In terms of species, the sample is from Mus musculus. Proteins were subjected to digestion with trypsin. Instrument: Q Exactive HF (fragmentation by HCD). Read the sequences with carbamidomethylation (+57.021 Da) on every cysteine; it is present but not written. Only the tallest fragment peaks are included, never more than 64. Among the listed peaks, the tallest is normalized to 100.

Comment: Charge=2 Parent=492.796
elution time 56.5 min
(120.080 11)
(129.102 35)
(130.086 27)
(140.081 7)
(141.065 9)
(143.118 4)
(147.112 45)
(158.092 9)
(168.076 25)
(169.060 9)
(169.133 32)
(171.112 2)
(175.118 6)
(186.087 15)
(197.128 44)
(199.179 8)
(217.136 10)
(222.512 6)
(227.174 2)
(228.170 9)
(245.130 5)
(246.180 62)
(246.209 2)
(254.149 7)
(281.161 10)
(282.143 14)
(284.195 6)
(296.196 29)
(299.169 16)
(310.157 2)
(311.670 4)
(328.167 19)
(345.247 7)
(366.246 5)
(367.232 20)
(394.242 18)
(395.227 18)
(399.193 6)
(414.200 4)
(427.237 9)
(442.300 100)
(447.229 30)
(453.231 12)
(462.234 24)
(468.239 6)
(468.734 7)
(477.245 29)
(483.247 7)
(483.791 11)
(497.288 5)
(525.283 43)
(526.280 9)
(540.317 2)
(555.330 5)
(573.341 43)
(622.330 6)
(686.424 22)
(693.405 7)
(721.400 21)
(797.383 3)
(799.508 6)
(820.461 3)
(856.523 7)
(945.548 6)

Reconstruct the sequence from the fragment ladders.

The 2+ precursor at m/z 492.796 corresponds to a neutral mass of 983.577 Da.

The y ions, taken from the C-terminus, build up from water plus a proton (19.018):
y1 147.112: +128.094 = K
y2 246.180: +99.068 = V
y3 345.247: +99.067 = V
y4 442.300: +97.053 = P
y5 573.341: +131.041 = M
y6 686.424: +113.083 = L/I
y7 799.508: +113.084 = L/I
y8 856.523: +57.015 = G
Subtract the last y ion from the whole peptide (MH+): 128.06 = Q

b-ion series, N-terminus onward, starting at 1.007 (a proton):
b2 186.087: +185.080 = a gap consistent with A + N, or G + Q
b3 299.169: +113.082 = L/I

This spectrum was matched to QGLLMPVVK, which has a computed mass of 983.584 Da. Telling L from I takes more than these masses.

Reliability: 0.99
Labelled peaks:
147.112  y1 +K
246.180  y2 +V
345.247  y3 +V
442.300  y4 +P
573.341  y5 +M
686.424  y6 +L
799.508  y7 +L
856.523  y8 +G
186.087  b2 +QG
299.169  b3 +L
129.102  y1-H2O
130.086  y1-NH3
228.170  y2-H2O
168.076  b2-H2O
169.060  b2-NH3
281.161  b3-H2O
282.143  b3-NH3
394.242  b4-H2O
395.227  b4-NH3
525.283  b5-H2O
622.330  b6-H2O
721.400  b7-H2O
158.092  a2
483.791  precursor-H2O++
143.118  int GL-CO
169.133  int PV-CO
171.112  int GL
197.128  int PV
199.179  int LL-CO
217.136  int LM-CO
227.174  int LL
245.130  int LM
284.195  int GLL
296.196  int PVV
328.167  int MPV
427.237  int MPVV